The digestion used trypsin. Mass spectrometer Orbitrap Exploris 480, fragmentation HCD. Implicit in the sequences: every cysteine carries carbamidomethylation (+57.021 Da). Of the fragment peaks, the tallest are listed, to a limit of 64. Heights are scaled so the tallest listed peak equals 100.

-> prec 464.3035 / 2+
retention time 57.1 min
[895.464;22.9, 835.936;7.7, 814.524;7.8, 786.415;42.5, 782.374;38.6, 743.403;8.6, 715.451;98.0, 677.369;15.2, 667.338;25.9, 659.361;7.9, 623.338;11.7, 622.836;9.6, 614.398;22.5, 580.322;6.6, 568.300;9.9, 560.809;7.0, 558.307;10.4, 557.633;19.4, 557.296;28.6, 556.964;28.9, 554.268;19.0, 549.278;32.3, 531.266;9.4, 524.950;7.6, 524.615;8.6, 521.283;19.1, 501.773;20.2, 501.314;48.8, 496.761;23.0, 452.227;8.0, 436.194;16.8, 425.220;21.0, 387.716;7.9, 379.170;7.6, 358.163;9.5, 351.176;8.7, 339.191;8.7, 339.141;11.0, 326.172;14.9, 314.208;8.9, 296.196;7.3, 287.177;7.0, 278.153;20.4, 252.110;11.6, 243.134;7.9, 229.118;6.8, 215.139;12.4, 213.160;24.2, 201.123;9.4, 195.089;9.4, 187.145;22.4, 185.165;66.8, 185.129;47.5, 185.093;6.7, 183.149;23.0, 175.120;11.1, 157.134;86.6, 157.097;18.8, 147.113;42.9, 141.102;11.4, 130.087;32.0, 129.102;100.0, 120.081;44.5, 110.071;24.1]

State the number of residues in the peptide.
9 residues in total.

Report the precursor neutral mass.
It comes to 926.592 Da, via (m/z − 1.00728) × 2.

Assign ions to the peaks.
y7	715.451
a2	185.165
y5	501.314
b2	213.160
y6	614.398
y1	175.120
b3	314.208
y8	814.524
b3-H2O	296.196

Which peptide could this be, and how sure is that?
LVTLGGVLR
Posterior probability: 98%
Not ruled out: none in contention

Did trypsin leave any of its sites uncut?
No, none.

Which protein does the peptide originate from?
Kelch-like protein 9 (Klhl9, Q6ZPT1), residues 300 to 308 (shared; other genes: 1).